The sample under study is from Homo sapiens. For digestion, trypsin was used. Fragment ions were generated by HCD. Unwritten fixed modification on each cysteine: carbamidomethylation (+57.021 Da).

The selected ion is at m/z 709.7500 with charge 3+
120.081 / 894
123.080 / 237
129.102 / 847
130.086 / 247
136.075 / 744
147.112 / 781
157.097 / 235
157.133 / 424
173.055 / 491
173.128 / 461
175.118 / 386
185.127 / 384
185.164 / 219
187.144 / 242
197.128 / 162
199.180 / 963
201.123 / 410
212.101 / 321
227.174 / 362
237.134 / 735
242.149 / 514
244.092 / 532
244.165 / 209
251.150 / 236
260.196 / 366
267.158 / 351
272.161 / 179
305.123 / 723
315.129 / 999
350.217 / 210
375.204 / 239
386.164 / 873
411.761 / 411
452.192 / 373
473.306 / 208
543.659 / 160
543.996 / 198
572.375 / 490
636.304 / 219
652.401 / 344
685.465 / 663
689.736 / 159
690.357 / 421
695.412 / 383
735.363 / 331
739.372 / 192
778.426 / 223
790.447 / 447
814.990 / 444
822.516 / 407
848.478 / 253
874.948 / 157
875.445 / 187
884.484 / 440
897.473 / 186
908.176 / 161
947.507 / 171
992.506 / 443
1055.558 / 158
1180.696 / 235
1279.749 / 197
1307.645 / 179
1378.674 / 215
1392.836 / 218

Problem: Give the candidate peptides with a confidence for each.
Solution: [+43.0058]-EAAAIHVLVTGSLHLVGGVLK [probable]

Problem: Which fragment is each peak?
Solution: 129.102 = y1-H2O | 130.086 = y1-NH3 | 147.112 = y1 | 173.055 = b1 | 244.092 = b2 | 260.196 = y2 | 315.129 = b3 | 350.217 = int(IHV) | 386.164 = b4 | 411.761 = y8++ | 473.306 = y5 | 572.375 = y6 | 636.304 = b6 | 685.465 = y7 | 778.426 = b15++ | 814.990 = y16++ | 822.516 = y8 | 1180.696 = y12 | 1279.749 = y13 | 1392.836 = y14

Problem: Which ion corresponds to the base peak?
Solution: The peak at m/z 315.129 is b3: the first 3 residues (EAA), charge 1+.

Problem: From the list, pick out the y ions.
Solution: y1, y2, y5, y6, y7, y8, y12, y13, y14 and y16.